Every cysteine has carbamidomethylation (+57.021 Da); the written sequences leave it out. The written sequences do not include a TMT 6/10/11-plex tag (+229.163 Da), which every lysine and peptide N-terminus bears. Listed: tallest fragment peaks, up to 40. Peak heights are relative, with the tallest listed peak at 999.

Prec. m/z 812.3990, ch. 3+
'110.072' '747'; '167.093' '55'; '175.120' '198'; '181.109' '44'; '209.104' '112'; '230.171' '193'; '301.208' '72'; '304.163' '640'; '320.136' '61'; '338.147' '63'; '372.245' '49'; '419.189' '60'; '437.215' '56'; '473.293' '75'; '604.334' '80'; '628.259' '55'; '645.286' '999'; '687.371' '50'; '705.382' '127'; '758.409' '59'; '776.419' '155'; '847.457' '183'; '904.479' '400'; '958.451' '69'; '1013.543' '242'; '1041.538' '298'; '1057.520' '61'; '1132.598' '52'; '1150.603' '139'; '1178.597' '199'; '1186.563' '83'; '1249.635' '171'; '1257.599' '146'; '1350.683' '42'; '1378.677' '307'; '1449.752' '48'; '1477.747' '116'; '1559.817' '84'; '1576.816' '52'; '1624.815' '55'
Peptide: AATMTAAGHHAEVVVDPEDER
Conf.: confident
Modifications: only the fixed ones
Chemical formula: C99[13C]4H164N29[15N]O36S
Calculated mass: 2434.1750 Da
Precursor mass error: +0.1 ppm
Share of listed intensity explained: 96%
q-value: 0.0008
Protein match: Bystin (BYSL, Q13895)
Organism: Homo sapiens
Neutral mass: 2434.175 Da
Order taken from the database: V15-D16, P17-E18
Identified fragments: 110.07 imm H; 175.12 y1; 181.11 internal-HA-CO; 209.10 internal-HA; 230.17 intact tag; 301.21 b1; 304.16 y2; 320.14 internal-HAE-H2O; 338.15 internal-HAE; 372.25 b2; 419.19 y3; 437.22 internal-HAEV; 473.29 b3; 604.33 b4; 628.26 y5-NH3; 645.29 y5; 687.37 b5-H2O; 705.38 b5; 758.41 b6-H2O; 776.42 b6; 847.46 b7; 904.48 b8; 958.45 y8; 1013.54 a9; 1041.54 b9; 1057.52 y9; 1150.60 a10; 1178.60 b10; 1186.56 y10; 1249.64 b11; 1257.60 y11; 1350.68 a12; 1378.68 b12; 1449.75 a13; 1477.75 b13; 1576.82 b14

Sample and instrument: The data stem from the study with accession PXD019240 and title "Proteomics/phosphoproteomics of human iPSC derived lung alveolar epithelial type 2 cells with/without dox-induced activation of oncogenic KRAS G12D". This one is from Homo sapiens. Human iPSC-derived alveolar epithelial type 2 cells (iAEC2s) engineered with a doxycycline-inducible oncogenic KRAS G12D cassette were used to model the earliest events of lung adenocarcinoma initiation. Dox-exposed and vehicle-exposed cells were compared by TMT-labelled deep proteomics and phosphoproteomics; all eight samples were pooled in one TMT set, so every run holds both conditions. Sample details: strain: iPSC line with NKX2-1 GFP and SFTPC tdTomato reporters; material: iPSC-derived alveolar epithelial type 2 cells; genotype: doxycycline-inducible KRAS G12D in AAVS1; extract: whole proteome; tmt mix: doxycycline vs vehicle. The proteins were cleaved with trypsin. These spectra were measured on Q Exactive HF-X. These are deconvoluted peaks, so an ion of higher charge, the precursor included, can appear at its 1+ m/z.